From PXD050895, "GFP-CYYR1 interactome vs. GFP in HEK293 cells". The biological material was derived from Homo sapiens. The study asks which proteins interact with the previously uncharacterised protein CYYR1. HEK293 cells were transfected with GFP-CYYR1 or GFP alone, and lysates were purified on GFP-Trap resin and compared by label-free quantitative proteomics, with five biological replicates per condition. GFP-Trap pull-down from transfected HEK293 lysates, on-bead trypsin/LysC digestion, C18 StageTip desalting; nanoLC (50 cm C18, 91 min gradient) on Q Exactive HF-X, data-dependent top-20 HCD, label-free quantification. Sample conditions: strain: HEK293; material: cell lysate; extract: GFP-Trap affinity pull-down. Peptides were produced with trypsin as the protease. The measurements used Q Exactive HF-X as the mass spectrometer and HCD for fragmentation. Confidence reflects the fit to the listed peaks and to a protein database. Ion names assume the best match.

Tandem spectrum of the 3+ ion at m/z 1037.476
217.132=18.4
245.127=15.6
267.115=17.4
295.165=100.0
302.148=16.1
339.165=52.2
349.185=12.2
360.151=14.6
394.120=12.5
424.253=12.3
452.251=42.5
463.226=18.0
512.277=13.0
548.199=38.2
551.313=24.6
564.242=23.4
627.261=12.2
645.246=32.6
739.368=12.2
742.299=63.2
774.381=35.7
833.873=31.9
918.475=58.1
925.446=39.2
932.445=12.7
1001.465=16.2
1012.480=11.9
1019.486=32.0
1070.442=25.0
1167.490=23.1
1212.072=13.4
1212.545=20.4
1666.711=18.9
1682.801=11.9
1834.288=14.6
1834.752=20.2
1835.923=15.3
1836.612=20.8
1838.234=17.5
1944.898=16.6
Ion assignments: 295.165 (y2), 1070.442 (y9), 1167.490 (y10), 360.151 (b3), 564.242 (b5), 774.381 (b7), 932.445 (b9), 1019.486 (b10), 1001.465 (b10-H2O), 1012.480 (b20-NH3^2), 302.148 (int. PFG), 339.165 (int. SPPG), 349.185 (int. PPGP), 394.120 (int. YDD), 463.226 (int. PDHL), 548.199 (int. PGYDD), 645.246 (int. PPGYDD)
Interpretation: FDPFGPIGTSPPGPNPDHLPPPGYDDMYL - 90%
Bond coverage: 8 of 28
From protein: Proteasome inhibitor PI31 subunit (PSMF1, Q92530)
Observed mass: 3109.406 Da
Order not fixed by the main ion series: F1-P3, F4-G5, P6-I7, G8-T9, P11-L19, P21-M27, Y28-L29